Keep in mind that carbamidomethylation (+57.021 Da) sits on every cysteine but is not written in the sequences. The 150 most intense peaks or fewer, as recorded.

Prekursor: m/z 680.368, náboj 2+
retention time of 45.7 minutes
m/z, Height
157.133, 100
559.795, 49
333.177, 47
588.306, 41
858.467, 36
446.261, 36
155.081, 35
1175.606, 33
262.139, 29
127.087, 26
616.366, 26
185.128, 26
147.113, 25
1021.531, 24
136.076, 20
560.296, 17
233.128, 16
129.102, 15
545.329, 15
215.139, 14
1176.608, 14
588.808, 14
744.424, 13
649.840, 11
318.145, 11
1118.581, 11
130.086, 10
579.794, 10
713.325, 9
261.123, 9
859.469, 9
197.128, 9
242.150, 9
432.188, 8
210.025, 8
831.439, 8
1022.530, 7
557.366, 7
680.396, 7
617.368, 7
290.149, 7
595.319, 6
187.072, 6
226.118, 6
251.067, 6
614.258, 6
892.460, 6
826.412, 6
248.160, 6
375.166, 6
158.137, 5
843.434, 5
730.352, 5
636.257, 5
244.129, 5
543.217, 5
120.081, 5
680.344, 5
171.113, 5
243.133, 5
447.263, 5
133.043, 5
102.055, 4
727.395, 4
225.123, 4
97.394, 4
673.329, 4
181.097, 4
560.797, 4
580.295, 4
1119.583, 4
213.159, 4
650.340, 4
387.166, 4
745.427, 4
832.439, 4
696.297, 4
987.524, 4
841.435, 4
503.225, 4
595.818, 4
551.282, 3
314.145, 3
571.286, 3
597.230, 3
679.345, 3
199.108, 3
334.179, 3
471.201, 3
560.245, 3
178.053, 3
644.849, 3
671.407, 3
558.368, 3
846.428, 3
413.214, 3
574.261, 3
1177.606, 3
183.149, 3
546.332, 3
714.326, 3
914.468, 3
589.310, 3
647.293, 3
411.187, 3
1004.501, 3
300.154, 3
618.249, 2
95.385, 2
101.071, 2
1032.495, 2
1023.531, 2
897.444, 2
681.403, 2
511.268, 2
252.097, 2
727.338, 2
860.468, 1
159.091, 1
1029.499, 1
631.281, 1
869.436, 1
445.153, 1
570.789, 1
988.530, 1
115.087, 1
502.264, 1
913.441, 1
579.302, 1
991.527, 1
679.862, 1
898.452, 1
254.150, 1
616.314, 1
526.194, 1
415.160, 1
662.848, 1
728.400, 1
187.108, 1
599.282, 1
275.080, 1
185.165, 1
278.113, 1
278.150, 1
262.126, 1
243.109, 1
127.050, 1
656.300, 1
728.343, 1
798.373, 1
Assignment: AIGPYNQAVIADK
Conf.: 99%
Runners-up: nothing close
Modifications: none
Calculated mass: 1358.7194 Da
Share of listed intensity explained: 76%
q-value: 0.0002
From protein: Uncharacterized protein (PLOB_00005044, A0ABN8QFP8)
Position in protein: 21-33
Protein's organism: Porites lobata
Fragment assignments: 101.071 = Imm-Q, 127.087 = internal-GP-CO, 129.102 = y1-H2O, 130.086 = y1-NH3, 136.076 = Imm-Y, 147.113 = y1, 155.081 = internal-GP, 157.133 = a2, 158.137 = a2 iso1, 171.113 = internal-IG, 185.128 = b2, 185.165 = internal-VI-CO, 187.072 = internal-AD, 213.159 = internal-VI, 233.128 = internal-PY-CO, 242.150 = b3, 243.109 = internal-NQ, 244.129 = y2-H2O, 261.123 = internal-PY, 262.126 = internal-PY iso1, 262.139 = y2, 278.113 = internal-YN, 300.154 = internal-IAD, 314.145 = internal-NQA, 318.145 = internal-GPY, 333.177 = y3, 334.179 = y3 iso1, 375.166 = internal-PYN, 413.214 = internal-NQAV, 432.188 = internal-GPYN, 446.261 = y4, 447.263 = y4 iso1, 502.264 = b5, 503.225 = internal-PYNQ, 511.268 = y9^2, 545.329 = y5, 546.332 = y5 iso1, 551.282 = y10-NH3^2, 559.795 = y10^2, 560.296 = y10^2 iso1, 560.797 = y10^2 iso2, 574.261 = internal-PYNQA, 579.302 = y11-H2O^2, 579.794 = y11-NH3^2, 580.295 = y11-NH3^2 iso1, 588.306 = y11^2, 588.808 = y11^2 iso1, 589.310 = y11^2 iso2, 599.282 = b6-NH3, 616.314 = b6, 616.366 = y6, 617.368 = y6 iso1, 644.849 = y12^2, 673.329 = internal-PYNQAV, 727.338 = b7-NH3, 727.395 = y7-NH3, 728.343 = b7-NH3 iso1, 728.400 = y7-NH3 iso1, 744.424 = y7, 745.427 = y7 iso1, 798.373 = b8-NH3, 841.435 = y8-NH3, 858.467 = y8, 859.469 = y8 iso1, 860.468 = y8 iso2, 897.444 = b9-NH3, 898.452 = b9-NH3 iso1, 914.468 = b9, 1004.501 = y9-NH3, 1021.531 = y9, 1022.530 = y9 iso1, 1023.531 = y9 iso2, 1118.581 = y10, 1119.583 = y10 iso1, 1175.606 = y11, 1176.608 = y11 iso1, 1177.606 = y11 iso2
Further peaks fit a co-eluting peptide: ELEGVCNPVITK, charge 2, m/z 679.85; its peaks: 243.133 = b2, 248.160 = y2, 557.366 = y5, 671.407 = y6, 831.439 = y7, 987.524 = y9

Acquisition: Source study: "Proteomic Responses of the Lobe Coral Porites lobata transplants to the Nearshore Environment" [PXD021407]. This one is from Porites lobata. Sample details: material: coral fragment; extract: host S9 post-mitochondrial protein fraction, tryptic digest. Cleaved with trypsin. Instrument: Q Exactive, HCD.